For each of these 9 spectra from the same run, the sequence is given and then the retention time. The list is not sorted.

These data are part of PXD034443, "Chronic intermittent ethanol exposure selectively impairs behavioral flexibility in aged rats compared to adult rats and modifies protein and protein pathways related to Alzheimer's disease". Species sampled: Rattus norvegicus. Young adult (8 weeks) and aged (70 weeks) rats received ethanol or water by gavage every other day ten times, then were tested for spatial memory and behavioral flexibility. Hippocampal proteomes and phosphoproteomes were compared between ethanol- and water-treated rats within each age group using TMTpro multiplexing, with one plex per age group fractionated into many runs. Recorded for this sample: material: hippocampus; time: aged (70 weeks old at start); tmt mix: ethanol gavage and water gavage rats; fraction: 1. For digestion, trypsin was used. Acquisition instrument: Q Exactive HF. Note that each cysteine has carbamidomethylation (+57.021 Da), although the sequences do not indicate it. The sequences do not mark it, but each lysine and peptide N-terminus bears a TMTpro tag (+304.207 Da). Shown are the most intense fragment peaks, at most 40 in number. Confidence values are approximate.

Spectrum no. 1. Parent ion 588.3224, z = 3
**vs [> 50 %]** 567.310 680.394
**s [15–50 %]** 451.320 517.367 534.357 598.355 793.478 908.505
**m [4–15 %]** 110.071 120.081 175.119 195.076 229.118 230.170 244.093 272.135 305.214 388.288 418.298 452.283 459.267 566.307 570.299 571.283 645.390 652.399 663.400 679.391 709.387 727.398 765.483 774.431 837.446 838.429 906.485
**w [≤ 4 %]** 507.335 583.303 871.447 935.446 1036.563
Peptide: FDILDQEM(ox)K
Estimated probability: 99%
Fragment annotation: 120.08 is immonium F | 229.12 is int(DI) | 244.09 is int(DQ) | 305.21 is cleaved tag | 451.32 is y_1 | 452.28 is b_1 | 534.36 is y_2-64 | 567.31 is b_2 | 598.36 is y_2 | 652.40 is a_3 | 663.40 is y_3-64 | 680.39 is b_3 | 709.39 is y_3-18 | 727.40 is y_3 | 765.48 is a_4 | 793.48 is b_4 | 837.45 is y_4-18 | 838.43 is y_4-17 | 906.49 is y_5-64 | 908.51 is b_5 | 1036.56 is b_6
Elution time: 75.3 minutes

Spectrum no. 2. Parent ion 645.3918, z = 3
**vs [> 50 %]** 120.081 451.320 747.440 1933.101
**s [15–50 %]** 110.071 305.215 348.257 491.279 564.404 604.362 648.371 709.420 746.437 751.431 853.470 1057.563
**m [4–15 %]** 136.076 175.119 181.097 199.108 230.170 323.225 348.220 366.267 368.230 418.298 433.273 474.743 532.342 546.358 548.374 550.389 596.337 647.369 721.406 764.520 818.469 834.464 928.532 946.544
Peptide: YGAISGFGLSLIK
Estimated probability: 99%
Fragment annotation: 120.08 is immonium F | 136.08 is immonium Y | 305.22 is cleaved tag | 451.32 is y_1 | 532.34 is y_7-18^2 | 564.40 is y_2 | 596.34 is b_3 | 709.42 is b_4 | 764.52 is y_4 | 853.47 is b_6 | 1057.56 is b_8
Elution time: 94.3 minutes

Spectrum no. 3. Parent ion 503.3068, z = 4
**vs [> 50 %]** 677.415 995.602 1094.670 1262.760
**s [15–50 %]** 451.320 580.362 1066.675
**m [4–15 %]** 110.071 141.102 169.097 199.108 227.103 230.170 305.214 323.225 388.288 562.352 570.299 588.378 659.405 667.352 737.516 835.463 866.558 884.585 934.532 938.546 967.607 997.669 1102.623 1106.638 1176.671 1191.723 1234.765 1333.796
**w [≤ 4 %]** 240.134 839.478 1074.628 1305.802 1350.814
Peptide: KEEVPAAPEK
Estimated probability: 99%
Fragment annotation: 141.10 is int(PA-28) | 169.10 is int(PA) | 199.11 is int(PE-28) | 227.10 is int(PE) | 240.13 is int(PAA) | 305.21 is cleaved tag | 451.32 is y_1 | 562.35 is y_2-18 | 580.36 is y_2 | 659.41 is y_3-18 | 677.42 is y_3 | 737.52 is b_1 | 866.56 is b_2 | 967.61 is a_3 | 995.60 is b_3 | 1066.68 is a_4 | 1094.67 is b_4 | 1191.72 is b_5 | 1234.77 is a_6 | 1262.76 is b_6 | 1305.80 is a_7 | 1333.80 is b_7
Elution time: 40.9 minutes

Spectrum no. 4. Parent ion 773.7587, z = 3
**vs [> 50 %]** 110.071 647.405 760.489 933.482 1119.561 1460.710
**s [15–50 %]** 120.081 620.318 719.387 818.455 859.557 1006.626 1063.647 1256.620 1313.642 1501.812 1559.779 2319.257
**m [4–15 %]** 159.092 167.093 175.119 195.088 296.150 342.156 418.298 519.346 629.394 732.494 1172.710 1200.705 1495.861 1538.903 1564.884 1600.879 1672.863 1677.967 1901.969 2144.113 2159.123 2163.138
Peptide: LTQIVFGHWDVVTCLAR
Estimated probability: 99%
Fragment annotation: 110.07 is immonium H | 120.08 is immonium F | 159.09 is immonium W | 167.09 is int(GH-28) | 175.12 is y_1 | 195.09 is int(GH) | 342.16 is int(FGH) | 418.30 is b_1 | 519.35 is b_2 | 620.32 is y_5 | 629.39 is b_3-18 | 647.41 is b_3 | 719.39 is y_6 | 732.49 is a_4 | 760.49 is b_4 | 818.46 is y_7 | 859.56 is b_5 | 933.48 is y_8 | 1006.63 is b_6 | 1063.65 is b_7 | 1119.56 is y_9 | 1172.71 is a_8 | 1200.71 is b_8 | 1256.62 is y_10 | 1313.64 is y_11 | 1460.71 is y_12 | 1501.81 is b_10 | 1559.78 is y_13 | 1600.88 is b_11 | 1672.86 is y_14 | 1901.97 is y_16 | 2319.26 is precursor
Elution time: 94.3 minutes

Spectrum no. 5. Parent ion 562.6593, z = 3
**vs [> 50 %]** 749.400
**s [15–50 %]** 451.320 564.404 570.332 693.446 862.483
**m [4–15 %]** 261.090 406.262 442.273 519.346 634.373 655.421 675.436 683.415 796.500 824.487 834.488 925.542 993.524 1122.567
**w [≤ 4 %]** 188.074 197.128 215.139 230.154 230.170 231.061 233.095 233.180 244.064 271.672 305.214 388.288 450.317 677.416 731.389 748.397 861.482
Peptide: TIDDIMELK
Estimated probability: 99%
Fragment annotation: 231.06 is int(DD) | 233.10 is int(ME-28) | 261.09 is int(ME) | 305.21 is cleaved tag | 406.26 is b_1 | 451.32 is y_1 | 519.35 is b_2 | 564.40 is y_2 | 634.37 is b_3 | 675.44 is y_3-18 | 693.45 is y_3 | 731.39 is b_4-18 | 749.40 is b_4 | 824.49 is y_4 | 834.49 is a_5 | 862.48 is b_5 | 993.52 is b_6 | 1122.57 is b_7
Elution time: 84.0 minutes

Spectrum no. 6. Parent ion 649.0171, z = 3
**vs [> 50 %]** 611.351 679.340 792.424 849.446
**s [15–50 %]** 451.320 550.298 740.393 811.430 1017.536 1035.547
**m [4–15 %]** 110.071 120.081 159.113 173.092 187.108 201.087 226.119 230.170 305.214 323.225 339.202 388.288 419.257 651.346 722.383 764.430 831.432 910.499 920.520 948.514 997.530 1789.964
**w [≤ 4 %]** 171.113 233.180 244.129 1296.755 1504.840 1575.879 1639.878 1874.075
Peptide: NMEIGVSVAECK
Estimated probability: 99%
Fragment annotation: 159.11 is int(VS-28) | 171.11 is int(IG) | 173.09 is int(AE-28) | 187.11 is int(VS) | 201.09 is int(AE) | 226.12 is int(GVS-18) | 244.13 is int(GVS) | 305.21 is cleaved tag | 419.26 is b_1 | 451.32 is y_1 | 550.30 is b_2 | 611.35 is y_2 | 651.35 is a_3 | 679.34 is b_3 | 722.38 is y_3-18 | 740.39 is y_3 | 764.43 is a_4 | 792.42 is b_4 | 811.43 is y_4 | 831.43 is b_5-18 | 849.45 is b_5 | 910.50 is y_5 | 920.52 is a_6 | 948.51 is b_6 | 997.53 is y_6 | 1017.54 is b_7-18 | 1035.55 is b_7
Elution time: 64.6 minutes

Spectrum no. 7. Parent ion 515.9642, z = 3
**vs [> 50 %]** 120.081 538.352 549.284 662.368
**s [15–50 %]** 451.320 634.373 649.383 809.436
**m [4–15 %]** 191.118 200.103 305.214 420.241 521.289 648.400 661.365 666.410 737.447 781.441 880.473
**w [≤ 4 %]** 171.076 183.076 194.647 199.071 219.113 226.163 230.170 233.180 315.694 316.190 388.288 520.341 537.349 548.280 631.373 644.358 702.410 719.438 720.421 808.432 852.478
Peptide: DEIFAQSK
Estimated probability: 99%
Fragment annotation: 120.08 is immonium F | 191.12 is int(FA-28) | 200.10 is int(AQ) | 219.11 is int(FA) | 226.16 is y_1^2 | 305.21 is cleaved tag | 420.24 is b_1 | 451.32 is y_1 | 520.34 is y_2-18 | 521.29 is a_2 | 538.35 is y_2 | 549.28 is b_2 | 634.37 is a_3 | 644.36 is b_3-18 | 648.40 is y_3-18 | 649.38 is y_3-17 | 662.37 is b_3 | 666.41 is y_3 | 719.44 is y_4-18 | 720.42 is y_4-17 | 737.45 is y_4 | 781.44 is a_4 | 809.44 is b_4 | 852.48 is a_5 | 880.47 is b_5
Elution time: 55.2 minutes

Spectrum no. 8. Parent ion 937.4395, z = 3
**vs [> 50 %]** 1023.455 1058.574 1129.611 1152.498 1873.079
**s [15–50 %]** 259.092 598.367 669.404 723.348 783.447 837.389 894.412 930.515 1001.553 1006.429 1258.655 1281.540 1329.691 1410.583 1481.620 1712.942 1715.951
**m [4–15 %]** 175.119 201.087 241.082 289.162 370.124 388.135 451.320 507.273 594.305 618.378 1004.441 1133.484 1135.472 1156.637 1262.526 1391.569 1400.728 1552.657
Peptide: SDSENGEEEEAAEAGAFNAPVINR
Estimated probability: 99%
Fragment annotation: 175.12 is y_1 | 201.09 is int(EA) | 241.08 is int(EE-18) | 259.09 is int(EE) | 289.16 is y_2 | 370.12 is int(EEE-18) | 388.14 is int(EEE) | 507.27 is b_2 | 594.31 is b_3 | 598.37 is y_5 | 669.40 is y_6 | 723.35 is b_4 | 783.45 is y_7 | 837.39 is b_5 | 894.41 is b_6 | 930.52 is y_8 | 1001.55 is y_9 | 1006.43 is b_7-17 | 1023.46 is b_7 | 1058.57 is y_10 | 1129.61 is y_11 | 1135.47 is b_8-17 | 1152.50 is b_8 | 1258.66 is y_12 | 1281.54 is b_9 | 1329.69 is y_13 | 1400.73 is y_14 | 1410.58 is b_10 | 1481.62 is b_11 | 1552.66 is b_12
Elution time: 63.3 minutes

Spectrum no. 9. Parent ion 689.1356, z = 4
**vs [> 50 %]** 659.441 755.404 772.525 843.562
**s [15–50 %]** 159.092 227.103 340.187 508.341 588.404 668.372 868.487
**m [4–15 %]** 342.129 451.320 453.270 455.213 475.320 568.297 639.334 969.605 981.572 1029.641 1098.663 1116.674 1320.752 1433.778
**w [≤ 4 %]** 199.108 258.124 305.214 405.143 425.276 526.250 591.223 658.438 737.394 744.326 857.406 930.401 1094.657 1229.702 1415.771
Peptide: GILAIAWSMADPELLLSCGK
Estimated probability: 99%
Fragment annotation: 159.09 is immonium W | 199.11 is int(PE-28) | 227.10 is int(PE) | 258.12 is int(AW) | 305.21 is cleaved tag | 340.19 is int(PEL) | 342.13 is int(DPE) | 405.14 is int(SMAD) | 451.32 is y_1 | 453.27 is int(PELL) | 455.21 is int(DPEL) | 475.32 is b_2 | 508.34 is y_2 | 588.40 is b_3 | 659.44 is b_4 | 668.37 is y_3 | 737.39 is y_4-18 | 755.40 is y_4 | 772.53 is b_5 | 843.56 is b_6 | 868.49 is y_5 | 981.57 is y_6 | 1029.64 is b_7 | 1094.66 is y_7 | 1098.66 is b_8-18 | 1116.67 is b_8 | 1229.70 is b_9-18 | 1320.75 is y_9 | 1415.77 is b_11-18 | 1433.78 is b_11
Elution time: 106.8 minutes